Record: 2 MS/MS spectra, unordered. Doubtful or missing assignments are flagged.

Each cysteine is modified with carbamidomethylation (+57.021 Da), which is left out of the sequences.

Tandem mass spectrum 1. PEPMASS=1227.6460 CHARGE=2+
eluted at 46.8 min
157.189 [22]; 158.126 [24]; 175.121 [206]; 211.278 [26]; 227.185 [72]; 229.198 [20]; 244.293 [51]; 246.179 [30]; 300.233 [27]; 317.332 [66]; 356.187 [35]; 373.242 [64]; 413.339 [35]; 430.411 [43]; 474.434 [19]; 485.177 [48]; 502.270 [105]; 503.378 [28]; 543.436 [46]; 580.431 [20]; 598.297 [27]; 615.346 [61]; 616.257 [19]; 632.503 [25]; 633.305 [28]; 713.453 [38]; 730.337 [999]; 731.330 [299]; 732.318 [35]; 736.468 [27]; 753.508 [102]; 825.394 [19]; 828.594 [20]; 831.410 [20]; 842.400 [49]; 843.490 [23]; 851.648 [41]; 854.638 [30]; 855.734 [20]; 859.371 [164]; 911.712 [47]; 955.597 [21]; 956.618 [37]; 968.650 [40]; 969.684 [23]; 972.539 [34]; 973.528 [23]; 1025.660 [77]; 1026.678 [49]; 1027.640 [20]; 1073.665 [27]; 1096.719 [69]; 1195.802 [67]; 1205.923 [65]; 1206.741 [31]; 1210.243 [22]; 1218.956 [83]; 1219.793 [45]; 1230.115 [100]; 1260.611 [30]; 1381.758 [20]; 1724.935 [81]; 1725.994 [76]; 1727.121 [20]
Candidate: SREELDELTGEVAGGGTPLLIAAR, probability 60%
Precursor neutral mass: 2453.277 Da
Annotated peaks: y1+ = 175.12; b6+ = 730.34; y7-NH3+ = 736.47; y7+ = 753.51; b17-H2O++ = 842.40; b7+ = 859.37; y15+ = 1381.76; y18+ = 1724.94

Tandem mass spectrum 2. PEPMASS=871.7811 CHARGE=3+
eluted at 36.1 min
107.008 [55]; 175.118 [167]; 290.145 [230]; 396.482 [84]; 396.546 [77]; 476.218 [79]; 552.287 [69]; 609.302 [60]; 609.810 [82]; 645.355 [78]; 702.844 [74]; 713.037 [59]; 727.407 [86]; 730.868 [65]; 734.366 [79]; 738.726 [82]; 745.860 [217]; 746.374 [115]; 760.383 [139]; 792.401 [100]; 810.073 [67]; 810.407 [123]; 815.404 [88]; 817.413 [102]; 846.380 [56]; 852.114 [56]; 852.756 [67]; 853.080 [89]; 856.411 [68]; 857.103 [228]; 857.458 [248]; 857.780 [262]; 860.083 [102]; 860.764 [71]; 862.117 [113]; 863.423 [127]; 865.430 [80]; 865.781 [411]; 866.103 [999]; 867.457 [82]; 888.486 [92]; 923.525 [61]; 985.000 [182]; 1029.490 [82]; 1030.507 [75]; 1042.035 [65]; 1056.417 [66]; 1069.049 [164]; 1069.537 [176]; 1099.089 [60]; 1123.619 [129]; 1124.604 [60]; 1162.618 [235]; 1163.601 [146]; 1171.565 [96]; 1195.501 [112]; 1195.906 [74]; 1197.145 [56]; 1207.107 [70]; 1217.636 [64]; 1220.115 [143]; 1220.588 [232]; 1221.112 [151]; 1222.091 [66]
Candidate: AVTELGRPVAESWNSQKDILEDR, probability 99%
Monoisotopic mass: 2612.3194 Da
Precursor neutral mass: 2612.321 Da
Annotated peaks: y1+ = 175.12; y2+ = 290.15; y9++ = 552.29; y10++ = 609.30; y10++ M+1 = 609.81; y5+ = 645.36; b7+ = 727.41; y12++ = 745.86; y6+ = 760.38; b16++ = 863.42; precursor-H2O+++ = 865.78; precursor-NH3+++ = 866.10; y7+ = 888.49; b9+ = 923.53; b18++ = 985.00; b11+ = 1123.62; b21++ = 1162.62; b22++ = 1220.12; y21++ = 1222.09

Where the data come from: Fragment ions were generated by HCD. Origin: chemical peptide synthesis.